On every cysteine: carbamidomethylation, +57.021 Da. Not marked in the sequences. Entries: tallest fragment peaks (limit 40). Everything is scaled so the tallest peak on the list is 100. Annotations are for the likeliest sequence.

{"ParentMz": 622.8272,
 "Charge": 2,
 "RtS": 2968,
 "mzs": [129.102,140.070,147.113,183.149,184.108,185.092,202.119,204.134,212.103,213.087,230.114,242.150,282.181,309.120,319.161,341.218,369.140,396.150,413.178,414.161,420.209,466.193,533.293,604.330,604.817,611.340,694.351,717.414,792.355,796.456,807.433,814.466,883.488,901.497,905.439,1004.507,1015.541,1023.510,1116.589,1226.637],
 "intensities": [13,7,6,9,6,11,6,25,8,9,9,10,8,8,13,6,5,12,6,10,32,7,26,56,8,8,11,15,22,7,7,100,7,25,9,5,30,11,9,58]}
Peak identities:
147.113	y1+
204.134	y2+
319.161	y3+
420.209	y4+
533.293	y5+
604.330	y6+
717.414	y7+
814.466	y8+
901.497	y9+
1015.541	y10+
1116.589	y11+
230.114	b2+
129.102	y1-H2O+
796.456	y8-H2O+
883.488	y9-H2O+
212.103	b2-H2O+
213.087	b2-NH3+
413.178	b4-H2O+
414.161	b4-NH3+
694.351	b7-H2O+
807.433	b8-H2O+
1023.510	b10-H2O+
202.119	a2+
185.092	int(SP)
282.181	int(PIA)
611.340	int(PIALTD)
Peptide: QTNSPIALTDGK (very strong, 99%)
Modifications: none
Formula: C52H89N15O20
Cleavages seen: 11 of 11
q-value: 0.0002
Neutral mass: 1243.640 Da
Peptide ends: one end was not made by the enzyme
Order not fixed by the main ion series: none

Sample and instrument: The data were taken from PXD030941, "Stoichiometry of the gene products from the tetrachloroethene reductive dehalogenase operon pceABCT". Proteins were subjected to digestion with trypsin. Recorded on Orbitrap Exploris 480.